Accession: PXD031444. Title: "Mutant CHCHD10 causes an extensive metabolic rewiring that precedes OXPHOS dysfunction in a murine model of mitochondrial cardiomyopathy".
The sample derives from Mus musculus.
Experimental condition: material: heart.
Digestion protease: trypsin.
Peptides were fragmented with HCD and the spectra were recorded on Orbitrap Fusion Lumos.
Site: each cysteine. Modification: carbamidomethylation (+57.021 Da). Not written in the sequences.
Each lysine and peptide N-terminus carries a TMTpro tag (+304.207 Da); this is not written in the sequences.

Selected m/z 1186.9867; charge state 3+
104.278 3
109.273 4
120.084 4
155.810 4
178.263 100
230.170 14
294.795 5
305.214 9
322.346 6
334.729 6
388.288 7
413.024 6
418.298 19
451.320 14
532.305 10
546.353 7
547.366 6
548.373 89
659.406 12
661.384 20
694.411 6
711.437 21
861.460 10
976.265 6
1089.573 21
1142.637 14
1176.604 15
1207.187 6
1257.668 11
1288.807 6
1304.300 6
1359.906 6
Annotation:
* 451.320 = y1 +K
* 548.373 = y2 +P
* 711.437 = y3 +Y
* 1142.637 = y15^2
* 418.298 = b1 +L
* 546.353 = b2 +Q
* 661.384 = b3 +D
* 861.460 = b5 +AE
* 1089.573 = b7 +LD
* 1176.604 = b8 +S
* 694.411 = y3-NH3
* 1257.668 = b9-H2O
* 659.406 = internal-PKE
* 305.214 = tag ion
Hits:
- LQDAELDSVPKEPSSTVNTEVYPK (confidence 90%)
Modified residues: only the fixed ones
Formula: C139[13C]21H259N31[15N]6O52
Theoretical neutral mass: 3557.9286 Da
Share of listed intensity explained: 57%
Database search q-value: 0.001
Organism: Mus musculus
Observed mass: 3557.938 Da
Order taken from the database: A4-E5, L6-D7, P10-V21